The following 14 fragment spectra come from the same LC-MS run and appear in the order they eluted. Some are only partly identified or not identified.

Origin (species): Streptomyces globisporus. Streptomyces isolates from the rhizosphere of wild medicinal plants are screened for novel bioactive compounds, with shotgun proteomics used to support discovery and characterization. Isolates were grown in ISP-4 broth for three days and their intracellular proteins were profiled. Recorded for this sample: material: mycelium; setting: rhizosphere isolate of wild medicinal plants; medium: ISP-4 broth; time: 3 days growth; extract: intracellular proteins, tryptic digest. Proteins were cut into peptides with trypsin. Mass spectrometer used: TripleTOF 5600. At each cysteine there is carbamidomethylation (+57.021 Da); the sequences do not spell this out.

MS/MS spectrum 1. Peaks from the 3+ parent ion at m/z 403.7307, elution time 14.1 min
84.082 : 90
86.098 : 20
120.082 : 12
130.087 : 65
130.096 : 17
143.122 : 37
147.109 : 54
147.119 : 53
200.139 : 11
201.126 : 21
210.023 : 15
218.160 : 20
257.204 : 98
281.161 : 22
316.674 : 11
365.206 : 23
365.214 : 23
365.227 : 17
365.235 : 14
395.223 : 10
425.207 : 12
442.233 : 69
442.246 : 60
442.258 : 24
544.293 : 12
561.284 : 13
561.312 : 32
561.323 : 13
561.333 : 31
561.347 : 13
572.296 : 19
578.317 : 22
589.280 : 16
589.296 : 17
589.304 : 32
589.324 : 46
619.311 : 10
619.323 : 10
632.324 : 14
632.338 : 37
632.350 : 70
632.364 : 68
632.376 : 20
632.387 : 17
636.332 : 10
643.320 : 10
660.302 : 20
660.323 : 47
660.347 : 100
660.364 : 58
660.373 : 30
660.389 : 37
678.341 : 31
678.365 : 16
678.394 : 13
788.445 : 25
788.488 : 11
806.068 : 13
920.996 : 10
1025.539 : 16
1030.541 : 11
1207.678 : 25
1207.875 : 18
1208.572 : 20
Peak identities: none
Top candidate: no confident match
Precursor neutral mass: 1208.170 Da

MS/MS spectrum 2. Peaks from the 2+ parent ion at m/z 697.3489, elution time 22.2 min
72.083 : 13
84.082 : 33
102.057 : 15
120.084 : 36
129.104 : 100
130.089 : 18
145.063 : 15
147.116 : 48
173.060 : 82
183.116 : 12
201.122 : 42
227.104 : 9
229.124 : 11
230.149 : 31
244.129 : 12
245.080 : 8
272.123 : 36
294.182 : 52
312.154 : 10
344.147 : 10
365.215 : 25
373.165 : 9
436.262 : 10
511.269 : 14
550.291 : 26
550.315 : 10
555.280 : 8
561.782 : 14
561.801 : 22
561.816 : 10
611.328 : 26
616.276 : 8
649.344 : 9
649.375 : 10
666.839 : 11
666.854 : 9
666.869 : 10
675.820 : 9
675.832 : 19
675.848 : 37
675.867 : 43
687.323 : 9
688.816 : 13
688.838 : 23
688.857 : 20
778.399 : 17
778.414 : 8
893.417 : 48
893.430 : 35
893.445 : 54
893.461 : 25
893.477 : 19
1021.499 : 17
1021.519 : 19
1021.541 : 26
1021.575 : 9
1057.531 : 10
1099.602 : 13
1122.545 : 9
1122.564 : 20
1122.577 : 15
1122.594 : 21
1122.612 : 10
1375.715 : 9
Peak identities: none
Top candidate: no peptide assigned
Precursor neutral mass: 1392.683 Da

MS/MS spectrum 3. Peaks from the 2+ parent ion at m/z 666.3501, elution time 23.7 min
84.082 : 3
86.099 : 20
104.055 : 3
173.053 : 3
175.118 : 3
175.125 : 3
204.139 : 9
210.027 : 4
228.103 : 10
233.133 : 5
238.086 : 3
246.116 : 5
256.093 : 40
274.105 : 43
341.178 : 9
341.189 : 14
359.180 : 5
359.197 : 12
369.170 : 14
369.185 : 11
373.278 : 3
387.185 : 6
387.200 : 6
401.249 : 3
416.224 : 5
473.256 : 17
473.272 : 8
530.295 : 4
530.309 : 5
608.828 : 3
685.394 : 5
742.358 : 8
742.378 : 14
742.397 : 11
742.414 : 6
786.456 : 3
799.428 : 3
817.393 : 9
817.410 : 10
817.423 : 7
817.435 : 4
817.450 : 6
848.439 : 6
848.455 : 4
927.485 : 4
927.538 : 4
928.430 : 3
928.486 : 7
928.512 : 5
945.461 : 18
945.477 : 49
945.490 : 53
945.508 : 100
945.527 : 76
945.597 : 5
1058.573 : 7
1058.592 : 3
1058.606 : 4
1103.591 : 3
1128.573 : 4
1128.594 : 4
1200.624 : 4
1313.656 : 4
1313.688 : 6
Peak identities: y7 = 817.450, y8 = 945.508, y8++ = 473.256, b4 = 387.185, b7 = 799.428, b8 = 928.486, b10 = 1128.573, y8-H2O = 927.485, b4-H2O = 369.170, int(TGD-H2O) = 256.093, int(TGD) = 274.105, imm(K-NH3) = 84.082, imm(L/I) = 86.099
Top candidate: LTGDQRKEAEGK
Confidence in the match: speculative
Next best: DGTLAAPHHRTR, speculative
Another sequence also explains some of the peaks.
Precursor neutral mass: 1330.686 Da

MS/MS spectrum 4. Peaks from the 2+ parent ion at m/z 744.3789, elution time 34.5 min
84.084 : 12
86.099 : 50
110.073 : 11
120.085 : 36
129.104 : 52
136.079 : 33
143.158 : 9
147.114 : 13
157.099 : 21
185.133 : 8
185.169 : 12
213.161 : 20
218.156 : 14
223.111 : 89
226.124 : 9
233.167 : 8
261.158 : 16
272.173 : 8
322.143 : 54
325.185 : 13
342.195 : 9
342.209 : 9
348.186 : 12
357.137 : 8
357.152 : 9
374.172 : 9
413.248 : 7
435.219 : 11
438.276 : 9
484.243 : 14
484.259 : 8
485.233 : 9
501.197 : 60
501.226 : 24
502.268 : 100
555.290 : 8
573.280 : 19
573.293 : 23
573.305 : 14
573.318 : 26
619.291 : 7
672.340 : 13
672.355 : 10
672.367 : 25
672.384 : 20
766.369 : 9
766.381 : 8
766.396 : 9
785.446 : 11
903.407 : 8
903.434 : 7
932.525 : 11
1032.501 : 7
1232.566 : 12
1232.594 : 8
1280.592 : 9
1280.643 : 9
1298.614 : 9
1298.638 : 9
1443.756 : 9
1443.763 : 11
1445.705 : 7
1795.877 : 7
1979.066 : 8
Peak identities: none
Top candidate: none found
Precursor neutral mass: 1486.743 Da

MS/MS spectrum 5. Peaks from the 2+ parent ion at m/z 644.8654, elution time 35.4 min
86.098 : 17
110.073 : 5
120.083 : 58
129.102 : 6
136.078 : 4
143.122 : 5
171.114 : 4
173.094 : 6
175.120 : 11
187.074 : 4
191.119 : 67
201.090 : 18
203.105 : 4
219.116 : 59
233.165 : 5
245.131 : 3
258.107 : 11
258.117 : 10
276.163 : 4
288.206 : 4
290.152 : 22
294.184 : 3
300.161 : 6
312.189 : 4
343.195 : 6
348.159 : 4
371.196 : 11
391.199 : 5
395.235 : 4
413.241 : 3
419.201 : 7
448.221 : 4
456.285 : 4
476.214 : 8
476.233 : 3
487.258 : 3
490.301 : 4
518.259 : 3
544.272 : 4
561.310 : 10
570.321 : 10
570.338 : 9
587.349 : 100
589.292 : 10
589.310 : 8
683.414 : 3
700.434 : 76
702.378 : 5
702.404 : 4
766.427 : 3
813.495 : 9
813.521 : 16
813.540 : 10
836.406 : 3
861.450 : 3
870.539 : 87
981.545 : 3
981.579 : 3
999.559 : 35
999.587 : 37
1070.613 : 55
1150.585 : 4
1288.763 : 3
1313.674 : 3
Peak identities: none
Top candidate: no peptide assigned
Precursor neutral mass: 1287.716 Da

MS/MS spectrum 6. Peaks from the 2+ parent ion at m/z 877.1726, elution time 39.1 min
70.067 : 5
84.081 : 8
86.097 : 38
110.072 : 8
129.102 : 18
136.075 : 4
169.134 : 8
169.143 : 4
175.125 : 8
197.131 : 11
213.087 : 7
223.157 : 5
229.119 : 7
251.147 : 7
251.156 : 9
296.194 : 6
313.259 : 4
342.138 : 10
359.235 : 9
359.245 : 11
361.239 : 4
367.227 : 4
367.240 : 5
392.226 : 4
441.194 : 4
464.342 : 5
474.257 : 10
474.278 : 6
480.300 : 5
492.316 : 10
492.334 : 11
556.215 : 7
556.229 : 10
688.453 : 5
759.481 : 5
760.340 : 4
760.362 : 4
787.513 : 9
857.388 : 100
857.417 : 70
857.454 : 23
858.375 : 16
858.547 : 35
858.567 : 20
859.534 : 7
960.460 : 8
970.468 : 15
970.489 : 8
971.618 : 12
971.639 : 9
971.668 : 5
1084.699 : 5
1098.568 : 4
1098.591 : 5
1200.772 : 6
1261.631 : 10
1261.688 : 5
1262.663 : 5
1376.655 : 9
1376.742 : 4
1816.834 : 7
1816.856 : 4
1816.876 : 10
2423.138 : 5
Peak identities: none
Top candidate: no peptide assigned
Precursor neutral mass: 1752.331 Da

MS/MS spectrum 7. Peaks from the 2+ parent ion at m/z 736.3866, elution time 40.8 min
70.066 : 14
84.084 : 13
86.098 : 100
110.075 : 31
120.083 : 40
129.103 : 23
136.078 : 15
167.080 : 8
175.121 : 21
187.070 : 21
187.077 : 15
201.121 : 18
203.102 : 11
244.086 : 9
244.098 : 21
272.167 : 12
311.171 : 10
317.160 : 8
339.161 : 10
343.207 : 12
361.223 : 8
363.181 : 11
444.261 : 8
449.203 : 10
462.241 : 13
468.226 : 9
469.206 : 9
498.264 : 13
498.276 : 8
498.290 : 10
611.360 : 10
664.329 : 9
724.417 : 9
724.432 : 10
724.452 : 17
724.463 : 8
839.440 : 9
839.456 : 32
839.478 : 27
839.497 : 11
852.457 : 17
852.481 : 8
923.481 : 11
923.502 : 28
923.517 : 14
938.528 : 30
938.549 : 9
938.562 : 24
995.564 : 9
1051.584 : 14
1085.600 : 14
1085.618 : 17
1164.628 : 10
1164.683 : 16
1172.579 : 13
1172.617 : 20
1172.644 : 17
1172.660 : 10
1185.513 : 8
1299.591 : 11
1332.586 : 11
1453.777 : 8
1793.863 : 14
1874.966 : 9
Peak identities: y1 = 175.121, y3 = 361.223, y4 = 498.276, y5 = 611.360, y6 = 724.452, y7 = 839.478, y8 = 938.549, y9 = 1085.618, y10 = 1172.644, b2 = 187.070, y3-H2O = 343.207, a3 = 272.167, int(SFVD) = 449.203, imm(L/I) = 86.098, imm(H) = 110.075, imm(F) = 120.083
Top candidate: GELSFVDLLHSVR
Confidence in the match: good
Next best: none found
Species: Streptomyces globisporus
Precursor neutral mass: 1470.759 Da

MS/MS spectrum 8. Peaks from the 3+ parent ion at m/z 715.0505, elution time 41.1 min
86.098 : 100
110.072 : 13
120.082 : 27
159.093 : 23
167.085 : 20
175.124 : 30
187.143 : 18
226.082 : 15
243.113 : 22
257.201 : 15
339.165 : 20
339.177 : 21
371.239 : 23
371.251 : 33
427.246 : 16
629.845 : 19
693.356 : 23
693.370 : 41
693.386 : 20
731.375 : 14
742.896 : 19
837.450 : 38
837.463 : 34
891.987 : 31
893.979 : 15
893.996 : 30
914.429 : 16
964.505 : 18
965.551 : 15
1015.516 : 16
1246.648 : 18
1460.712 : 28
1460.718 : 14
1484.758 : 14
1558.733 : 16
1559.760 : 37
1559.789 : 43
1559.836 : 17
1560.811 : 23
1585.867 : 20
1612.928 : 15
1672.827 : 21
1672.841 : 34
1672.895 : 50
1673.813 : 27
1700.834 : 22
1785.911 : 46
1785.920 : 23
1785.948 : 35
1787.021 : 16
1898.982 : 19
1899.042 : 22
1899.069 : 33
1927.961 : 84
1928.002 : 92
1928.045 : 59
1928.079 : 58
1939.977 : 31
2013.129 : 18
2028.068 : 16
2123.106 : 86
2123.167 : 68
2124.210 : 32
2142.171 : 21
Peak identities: y14++ = 693.370, y15++ = 742.896, y18++ = 891.987, b8-H2O = 837.463, imm(L/I) = 86.098, imm(F) = 120.082
Top candidate: NVFGIQVPMATAVADVAGARR
Confidence in the match: tentative
Next best: none found
Precursor neutral mass: 2142.130 Da

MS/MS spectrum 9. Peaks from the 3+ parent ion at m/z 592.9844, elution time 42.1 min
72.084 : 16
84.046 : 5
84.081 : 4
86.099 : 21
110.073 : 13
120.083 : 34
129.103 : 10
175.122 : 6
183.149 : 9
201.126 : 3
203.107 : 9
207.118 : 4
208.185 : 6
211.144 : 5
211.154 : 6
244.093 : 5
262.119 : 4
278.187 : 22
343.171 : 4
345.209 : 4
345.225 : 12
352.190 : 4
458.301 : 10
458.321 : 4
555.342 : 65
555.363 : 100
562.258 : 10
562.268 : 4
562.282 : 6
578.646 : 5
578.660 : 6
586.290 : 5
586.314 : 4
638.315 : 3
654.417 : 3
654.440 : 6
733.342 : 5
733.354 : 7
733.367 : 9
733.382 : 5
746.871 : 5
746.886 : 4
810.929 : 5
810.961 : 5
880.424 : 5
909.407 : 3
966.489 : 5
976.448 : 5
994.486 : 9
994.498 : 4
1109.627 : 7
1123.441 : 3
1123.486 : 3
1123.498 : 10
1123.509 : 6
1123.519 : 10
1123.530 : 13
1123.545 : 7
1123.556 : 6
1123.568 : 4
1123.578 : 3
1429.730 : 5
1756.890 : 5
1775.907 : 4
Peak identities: none
Top candidate: no confident match
Precursor neutral mass: 1775.931 Da

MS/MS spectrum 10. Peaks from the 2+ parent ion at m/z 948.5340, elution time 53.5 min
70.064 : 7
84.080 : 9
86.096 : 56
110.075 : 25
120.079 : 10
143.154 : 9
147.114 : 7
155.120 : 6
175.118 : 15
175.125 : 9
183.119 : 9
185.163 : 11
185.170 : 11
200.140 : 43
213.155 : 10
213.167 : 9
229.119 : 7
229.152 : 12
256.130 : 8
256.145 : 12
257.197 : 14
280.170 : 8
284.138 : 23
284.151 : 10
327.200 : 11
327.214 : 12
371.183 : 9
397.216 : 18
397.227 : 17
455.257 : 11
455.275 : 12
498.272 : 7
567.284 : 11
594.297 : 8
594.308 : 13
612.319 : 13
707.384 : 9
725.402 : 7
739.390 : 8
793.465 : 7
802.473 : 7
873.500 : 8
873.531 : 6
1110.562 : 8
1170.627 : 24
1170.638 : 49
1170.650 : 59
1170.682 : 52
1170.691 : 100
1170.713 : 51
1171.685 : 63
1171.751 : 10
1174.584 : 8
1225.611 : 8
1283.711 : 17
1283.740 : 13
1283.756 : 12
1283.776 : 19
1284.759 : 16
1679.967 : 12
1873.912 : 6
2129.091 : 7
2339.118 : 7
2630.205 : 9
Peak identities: none
Top candidate: unidentified
Precursor neutral mass: 1895.053 Da

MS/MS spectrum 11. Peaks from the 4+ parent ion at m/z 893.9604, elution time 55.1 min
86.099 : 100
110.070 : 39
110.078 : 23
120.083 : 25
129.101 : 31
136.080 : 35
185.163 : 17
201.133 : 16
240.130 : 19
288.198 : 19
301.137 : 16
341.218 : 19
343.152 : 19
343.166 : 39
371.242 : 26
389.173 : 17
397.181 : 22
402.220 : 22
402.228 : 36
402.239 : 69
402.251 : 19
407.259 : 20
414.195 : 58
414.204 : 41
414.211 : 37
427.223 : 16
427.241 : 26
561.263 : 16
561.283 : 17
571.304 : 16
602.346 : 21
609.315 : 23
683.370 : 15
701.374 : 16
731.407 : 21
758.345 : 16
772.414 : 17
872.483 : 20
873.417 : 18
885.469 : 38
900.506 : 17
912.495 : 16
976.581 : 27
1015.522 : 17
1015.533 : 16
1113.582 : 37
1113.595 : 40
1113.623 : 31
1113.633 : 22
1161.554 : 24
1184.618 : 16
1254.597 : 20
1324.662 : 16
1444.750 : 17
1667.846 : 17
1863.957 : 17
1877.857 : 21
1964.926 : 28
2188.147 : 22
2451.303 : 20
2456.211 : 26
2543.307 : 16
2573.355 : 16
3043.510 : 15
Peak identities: none
Top candidate: unknown
Precursor neutral mass: 3571.812 Da

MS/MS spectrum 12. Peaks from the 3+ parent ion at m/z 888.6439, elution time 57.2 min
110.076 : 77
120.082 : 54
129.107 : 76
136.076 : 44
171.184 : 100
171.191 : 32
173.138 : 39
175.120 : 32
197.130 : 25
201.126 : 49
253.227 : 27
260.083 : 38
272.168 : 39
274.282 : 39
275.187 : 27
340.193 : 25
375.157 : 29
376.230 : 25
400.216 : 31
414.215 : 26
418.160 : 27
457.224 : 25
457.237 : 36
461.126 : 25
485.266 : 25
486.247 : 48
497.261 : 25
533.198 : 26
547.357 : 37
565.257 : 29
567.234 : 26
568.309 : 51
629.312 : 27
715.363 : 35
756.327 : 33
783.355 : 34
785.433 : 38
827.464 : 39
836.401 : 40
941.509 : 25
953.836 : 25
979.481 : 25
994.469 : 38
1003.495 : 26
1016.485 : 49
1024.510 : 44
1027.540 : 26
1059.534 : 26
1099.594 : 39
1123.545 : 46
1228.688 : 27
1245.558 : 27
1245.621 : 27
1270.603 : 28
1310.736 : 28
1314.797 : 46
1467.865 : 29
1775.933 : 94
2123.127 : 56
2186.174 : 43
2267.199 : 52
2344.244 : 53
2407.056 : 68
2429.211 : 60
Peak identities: none
Top candidate: no reliable match
Precursor neutral mass: 2662.910 Da

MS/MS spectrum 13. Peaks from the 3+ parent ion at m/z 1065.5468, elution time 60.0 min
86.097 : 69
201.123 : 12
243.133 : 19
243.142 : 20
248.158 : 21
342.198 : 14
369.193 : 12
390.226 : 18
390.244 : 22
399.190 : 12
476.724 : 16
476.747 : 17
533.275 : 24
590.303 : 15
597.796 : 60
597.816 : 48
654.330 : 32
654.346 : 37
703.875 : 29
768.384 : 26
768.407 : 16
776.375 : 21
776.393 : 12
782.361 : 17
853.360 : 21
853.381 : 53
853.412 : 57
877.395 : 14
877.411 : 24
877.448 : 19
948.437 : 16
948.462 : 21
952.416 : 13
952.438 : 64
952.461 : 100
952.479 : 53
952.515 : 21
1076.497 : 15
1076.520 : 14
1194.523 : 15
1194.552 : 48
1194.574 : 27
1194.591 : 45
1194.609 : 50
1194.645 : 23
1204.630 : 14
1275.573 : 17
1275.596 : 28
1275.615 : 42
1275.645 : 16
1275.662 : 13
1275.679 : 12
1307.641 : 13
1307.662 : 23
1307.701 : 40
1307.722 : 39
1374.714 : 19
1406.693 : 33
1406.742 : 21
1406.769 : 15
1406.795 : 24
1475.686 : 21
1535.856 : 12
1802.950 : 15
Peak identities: none
Top candidate: no peptide assigned
Precursor neutral mass: 3193.619 Da

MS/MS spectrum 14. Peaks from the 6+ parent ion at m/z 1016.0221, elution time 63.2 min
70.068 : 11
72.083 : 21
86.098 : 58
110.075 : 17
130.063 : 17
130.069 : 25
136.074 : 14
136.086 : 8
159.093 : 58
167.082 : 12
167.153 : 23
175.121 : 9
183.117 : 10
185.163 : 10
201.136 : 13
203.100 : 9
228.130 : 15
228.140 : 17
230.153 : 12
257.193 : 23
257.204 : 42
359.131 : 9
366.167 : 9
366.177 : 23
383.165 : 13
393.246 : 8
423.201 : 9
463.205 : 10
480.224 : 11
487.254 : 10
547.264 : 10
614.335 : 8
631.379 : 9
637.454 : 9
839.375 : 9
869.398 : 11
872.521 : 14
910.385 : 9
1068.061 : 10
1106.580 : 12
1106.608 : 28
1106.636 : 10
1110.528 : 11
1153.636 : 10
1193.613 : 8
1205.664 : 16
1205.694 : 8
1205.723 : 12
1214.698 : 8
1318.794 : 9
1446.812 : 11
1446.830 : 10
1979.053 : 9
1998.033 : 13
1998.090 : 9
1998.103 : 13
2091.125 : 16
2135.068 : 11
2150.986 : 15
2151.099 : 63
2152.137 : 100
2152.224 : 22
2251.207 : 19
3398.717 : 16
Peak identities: none
Top candidate: not identified
Precursor neutral mass: 6090.089 Da